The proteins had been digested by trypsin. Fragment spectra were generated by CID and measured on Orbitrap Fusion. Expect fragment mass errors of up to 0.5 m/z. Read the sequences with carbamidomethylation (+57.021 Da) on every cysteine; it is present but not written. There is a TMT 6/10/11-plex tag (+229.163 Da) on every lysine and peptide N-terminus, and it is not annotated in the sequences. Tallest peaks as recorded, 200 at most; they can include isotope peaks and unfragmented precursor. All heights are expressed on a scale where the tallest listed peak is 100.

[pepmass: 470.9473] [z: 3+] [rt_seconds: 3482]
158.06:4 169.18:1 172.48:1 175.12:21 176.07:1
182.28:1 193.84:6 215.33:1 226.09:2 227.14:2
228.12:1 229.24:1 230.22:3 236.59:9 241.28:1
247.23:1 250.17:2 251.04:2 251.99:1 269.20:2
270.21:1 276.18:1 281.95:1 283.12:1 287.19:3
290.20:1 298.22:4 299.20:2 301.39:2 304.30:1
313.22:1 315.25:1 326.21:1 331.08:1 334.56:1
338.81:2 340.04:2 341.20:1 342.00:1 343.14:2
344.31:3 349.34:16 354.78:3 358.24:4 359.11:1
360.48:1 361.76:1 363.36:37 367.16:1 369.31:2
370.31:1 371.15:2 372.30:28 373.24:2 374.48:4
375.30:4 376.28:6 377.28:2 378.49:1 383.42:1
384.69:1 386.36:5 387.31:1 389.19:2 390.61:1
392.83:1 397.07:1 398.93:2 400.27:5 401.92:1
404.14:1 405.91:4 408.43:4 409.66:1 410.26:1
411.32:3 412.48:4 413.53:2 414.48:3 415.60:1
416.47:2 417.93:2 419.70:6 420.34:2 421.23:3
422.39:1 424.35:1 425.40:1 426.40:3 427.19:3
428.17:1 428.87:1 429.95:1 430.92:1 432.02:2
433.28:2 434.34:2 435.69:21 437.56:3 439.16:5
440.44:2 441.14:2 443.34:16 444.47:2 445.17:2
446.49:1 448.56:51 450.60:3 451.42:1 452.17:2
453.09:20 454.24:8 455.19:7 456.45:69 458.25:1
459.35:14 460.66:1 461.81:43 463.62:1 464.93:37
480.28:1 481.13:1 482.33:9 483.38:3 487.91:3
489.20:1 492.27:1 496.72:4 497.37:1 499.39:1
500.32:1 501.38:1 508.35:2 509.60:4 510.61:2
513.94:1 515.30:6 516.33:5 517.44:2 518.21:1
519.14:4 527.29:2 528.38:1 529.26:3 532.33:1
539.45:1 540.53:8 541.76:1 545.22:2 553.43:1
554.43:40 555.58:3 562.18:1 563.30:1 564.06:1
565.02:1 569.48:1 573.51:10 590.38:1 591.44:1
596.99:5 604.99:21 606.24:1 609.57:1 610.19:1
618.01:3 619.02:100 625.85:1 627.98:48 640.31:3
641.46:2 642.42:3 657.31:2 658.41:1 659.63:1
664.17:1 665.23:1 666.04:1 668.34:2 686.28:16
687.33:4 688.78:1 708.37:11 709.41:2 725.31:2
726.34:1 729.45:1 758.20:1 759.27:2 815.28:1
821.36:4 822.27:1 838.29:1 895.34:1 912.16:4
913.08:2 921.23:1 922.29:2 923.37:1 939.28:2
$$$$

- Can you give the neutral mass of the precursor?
  The neutral mass is 1409.820 Da, from (m/z − 1.00728) × 3.

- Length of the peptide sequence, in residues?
  Number of residues: 10.

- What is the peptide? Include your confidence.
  {"RLPELTPAER": 0.99}

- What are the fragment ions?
  y1+ = 175.12; y4++ = 236.59; b4++ = 363.36; y3+ = 375.30; b1+ = 386.36; b1+ 13C = 387.31; y8++ = 456.45; prec-H2O+++ = 464.93; b2-NH3+ = 482.33; b2-NH3+ 13C = 483.38; b8++ = 554.43; y5+ = 573.51; b9++ = 619.02; y6+ = 686.28; y6+ 13C = 687.33; b4-NH3+ = 708.37; b4-NH3+ 13C = 709.41

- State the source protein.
  Galactose-1-phosphate uridylyltransferase (GALT, P07902), residues 263 to 272.